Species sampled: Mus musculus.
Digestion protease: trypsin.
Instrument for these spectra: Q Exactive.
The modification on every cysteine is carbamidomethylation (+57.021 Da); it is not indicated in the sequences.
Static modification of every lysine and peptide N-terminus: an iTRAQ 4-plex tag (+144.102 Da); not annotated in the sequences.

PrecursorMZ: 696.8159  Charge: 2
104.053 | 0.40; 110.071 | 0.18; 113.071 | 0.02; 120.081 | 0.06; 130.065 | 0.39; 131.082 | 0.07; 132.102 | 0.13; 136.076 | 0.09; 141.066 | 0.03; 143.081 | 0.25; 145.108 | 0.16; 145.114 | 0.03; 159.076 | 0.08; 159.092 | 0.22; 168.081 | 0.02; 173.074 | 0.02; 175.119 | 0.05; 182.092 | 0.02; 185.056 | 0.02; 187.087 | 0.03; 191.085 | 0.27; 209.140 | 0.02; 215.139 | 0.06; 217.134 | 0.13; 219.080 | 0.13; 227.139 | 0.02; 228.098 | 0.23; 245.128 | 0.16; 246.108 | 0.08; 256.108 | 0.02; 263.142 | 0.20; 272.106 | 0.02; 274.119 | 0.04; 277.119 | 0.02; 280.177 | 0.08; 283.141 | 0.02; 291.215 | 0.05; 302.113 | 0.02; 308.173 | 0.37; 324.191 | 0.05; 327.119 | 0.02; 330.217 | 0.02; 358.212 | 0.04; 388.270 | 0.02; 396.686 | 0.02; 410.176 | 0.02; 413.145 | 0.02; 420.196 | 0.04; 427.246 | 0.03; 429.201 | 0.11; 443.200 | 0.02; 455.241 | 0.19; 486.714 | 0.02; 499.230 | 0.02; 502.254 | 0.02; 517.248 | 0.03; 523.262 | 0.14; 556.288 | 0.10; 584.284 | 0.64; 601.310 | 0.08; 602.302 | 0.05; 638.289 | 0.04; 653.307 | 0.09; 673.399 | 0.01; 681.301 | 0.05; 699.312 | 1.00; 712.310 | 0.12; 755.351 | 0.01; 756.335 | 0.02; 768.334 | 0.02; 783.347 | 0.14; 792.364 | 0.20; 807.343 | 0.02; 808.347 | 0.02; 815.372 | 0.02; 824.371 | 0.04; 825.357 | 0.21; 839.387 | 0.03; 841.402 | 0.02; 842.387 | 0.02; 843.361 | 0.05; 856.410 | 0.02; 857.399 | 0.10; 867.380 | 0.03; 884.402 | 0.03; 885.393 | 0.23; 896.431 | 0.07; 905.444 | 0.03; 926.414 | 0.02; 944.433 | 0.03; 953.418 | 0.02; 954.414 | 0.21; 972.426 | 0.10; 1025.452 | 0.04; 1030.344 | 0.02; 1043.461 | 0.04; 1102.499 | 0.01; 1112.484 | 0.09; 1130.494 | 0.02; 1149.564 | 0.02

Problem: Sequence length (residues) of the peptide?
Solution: Length: 10 residues.

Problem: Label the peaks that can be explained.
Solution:
y1 +I	132.102
y2 +M	263.142
b1 +Y	308.173
b2 +F	455.241
b3 +E	584.284
b4 +N(deam)	699.312
b5 +W	885.393
b6 +S	972.426
b7 +A	1043.461
b8 +S	1130.494
b4-H2O	681.301
b5-H2O	867.380
b6-H2O	954.414
b7-H2O	1025.452
b8-H2O	1112.484
a1	280.177
a2	427.246
a3	556.288
a5	857.399
a6	944.433
a8	1102.499
internal SA-CO	131.082
internal SA-H2O	141.066
internal SA	159.076
internal SM-CO	191.085
internal SM	219.080
internal SAS-H2O	228.098
internal SAS	246.108
internal WS-H2O	256.108
internal WS	274.119
internal FE	277.119
internal N(deam)W	302.113
imm(M)	104.053
imm(F)	120.081
imm(Y)	136.076
imm(W)	159.092
whole tag	145.108

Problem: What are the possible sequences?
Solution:
  YFEN(deam)WSASMI | 0.99

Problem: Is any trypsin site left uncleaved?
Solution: No, none.